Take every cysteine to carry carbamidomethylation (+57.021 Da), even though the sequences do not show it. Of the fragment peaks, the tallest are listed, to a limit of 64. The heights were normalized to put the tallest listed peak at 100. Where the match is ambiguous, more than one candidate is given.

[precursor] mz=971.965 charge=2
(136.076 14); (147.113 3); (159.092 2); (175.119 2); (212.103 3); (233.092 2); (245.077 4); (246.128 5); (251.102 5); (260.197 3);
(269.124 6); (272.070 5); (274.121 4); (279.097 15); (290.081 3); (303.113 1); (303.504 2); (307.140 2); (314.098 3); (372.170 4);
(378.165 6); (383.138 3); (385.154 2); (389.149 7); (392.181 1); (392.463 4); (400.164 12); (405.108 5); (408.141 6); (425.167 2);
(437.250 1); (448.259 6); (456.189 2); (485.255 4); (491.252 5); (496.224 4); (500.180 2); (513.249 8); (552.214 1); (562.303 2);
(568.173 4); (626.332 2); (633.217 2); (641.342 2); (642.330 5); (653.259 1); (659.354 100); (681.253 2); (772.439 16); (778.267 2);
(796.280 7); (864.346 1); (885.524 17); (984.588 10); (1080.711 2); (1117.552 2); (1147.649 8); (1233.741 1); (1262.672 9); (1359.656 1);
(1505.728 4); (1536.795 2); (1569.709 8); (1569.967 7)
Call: YDECLDYVLIPNGMIK
Match confidence: very strong
Modifications: only the fixed ones
Chemical formula: C87H135N19O27S2
Theoretical neutral mass: 1941.9216 Da
Explained intensity: 81%
Neutral mass: 1941.915 Da
Order not fixed by the main ion series: Y1-D2, G13-M14
Fragment assignments: {"immonium Y": 136.076, "y1": 147.113, "int(PN)": 212.103, "int(DE)": 245.077, "int(CL-CO)": 246.128, "a2": 251.102, "y2": 260.197, "int(PNG)": 269.124, "int(EC-H2O)": 272.070, "int(CL)": 274.121, "b2": 279.097, "int(EC)": 290.081, "int(NGM)": 303.113, "int(DYV)": 378.165, "int(CLD)": 389.149, "int(LDY)": 392.181, "int(PNGM)": 400.164, "int(DEC)": 405.108, "b3": 408.141, "y4": 448.259, "int(LDYV)": 491.252, "int(PNGMI)": 513.249, "int(CLDY)": 552.214, "y5": 562.303, "b4": 568.173, "y6-NH3": 642.330, "a5": 653.259, "y6": 659.354, "b5": 681.253, "y7": 772.439, "b6-H2O": 778.267, "b6": 796.280, "y8": 885.524, "y9": 984.588, "y10": 1147.649, "y11": 1262.672}

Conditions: The sample originates from Schistosoma mansoni. Protease for the digest: trypsin.